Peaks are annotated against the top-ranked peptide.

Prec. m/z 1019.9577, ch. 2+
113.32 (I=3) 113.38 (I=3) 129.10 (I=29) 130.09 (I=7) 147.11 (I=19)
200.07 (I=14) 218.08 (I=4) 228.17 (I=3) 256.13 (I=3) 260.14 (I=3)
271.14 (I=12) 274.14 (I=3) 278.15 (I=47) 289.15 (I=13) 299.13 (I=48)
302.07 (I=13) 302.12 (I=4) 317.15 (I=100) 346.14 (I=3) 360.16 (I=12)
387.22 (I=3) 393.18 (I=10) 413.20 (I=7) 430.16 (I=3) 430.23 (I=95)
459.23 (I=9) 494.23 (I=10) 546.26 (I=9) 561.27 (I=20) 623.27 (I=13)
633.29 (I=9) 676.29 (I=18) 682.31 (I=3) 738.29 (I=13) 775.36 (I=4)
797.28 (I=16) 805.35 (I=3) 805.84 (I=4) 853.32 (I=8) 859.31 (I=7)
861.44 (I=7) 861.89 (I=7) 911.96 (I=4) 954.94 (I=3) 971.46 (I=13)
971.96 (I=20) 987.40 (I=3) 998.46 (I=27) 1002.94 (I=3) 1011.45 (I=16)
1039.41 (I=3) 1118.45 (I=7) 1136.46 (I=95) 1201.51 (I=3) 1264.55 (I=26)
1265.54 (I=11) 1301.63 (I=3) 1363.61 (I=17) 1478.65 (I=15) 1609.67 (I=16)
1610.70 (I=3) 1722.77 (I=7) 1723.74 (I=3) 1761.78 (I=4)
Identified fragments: y1 at 147.11 | y2 at 278.15 | y3 at 393.18 | y4 at 494.23 | y5 at 623.27 | y6 at 738.29 | y7 at 853.32 | y8 at 1039.41 | y9 at 1136.46 | y10 at 1264.55 | y11 at 1363.61 | y11^2 at 682.31 | y12 at 1478.65 | y13 at 1609.67 | y13^2 at 805.35 | y14 at 1722.77 | y14^2 at 861.89 | y16^2 at 954.94 | b2 at 218.08 | b3 at 317.15 | b4 at 430.23 | b5 at 561.27 | b6 at 676.29 | b7 at 775.36 | b11 at 1301.63 | b15 at 1761.78 | y1-H2O at 129.10 | y1-NH3 at 130.09 | y2-H2O at 260.14 | y9-H2O at 1118.45 | b2-H2O at 200.07 | b3-H2O at 299.13 | a3 at 289.15 | p-NH3^2 at 1011.45 | internal VK at 228.17 | internal WD at 302.12 | internal MDV at 346.14 | internal LMD at 360.16 | internal VLMD at 459.23 | y13^2 iso1 at 805.84
Sequences that fit: {"(+43.01)-SSVLMDVKPWDDETDMK": "90%"}
Modifications: carbamylation on the N-terminus; Molecular formula: C86H135N21O32S2; Precursor error: -0.7 ppm; Explained intensity: 80%; Bond coverage: 16 of 16; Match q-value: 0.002; Measured neutral mass: 2037.901 Da

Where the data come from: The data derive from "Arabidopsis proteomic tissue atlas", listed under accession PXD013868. Organism(s): Arabidopsis thaliana. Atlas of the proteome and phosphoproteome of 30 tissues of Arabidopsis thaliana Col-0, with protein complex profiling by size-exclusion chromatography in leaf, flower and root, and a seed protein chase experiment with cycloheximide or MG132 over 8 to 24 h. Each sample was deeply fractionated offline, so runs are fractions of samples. Experimental condition: strain: Columbia-0; genotype: wild type. Digestion was done with trypsin. Recorded with HCD fragmentation (instrument: Q Exactive HF).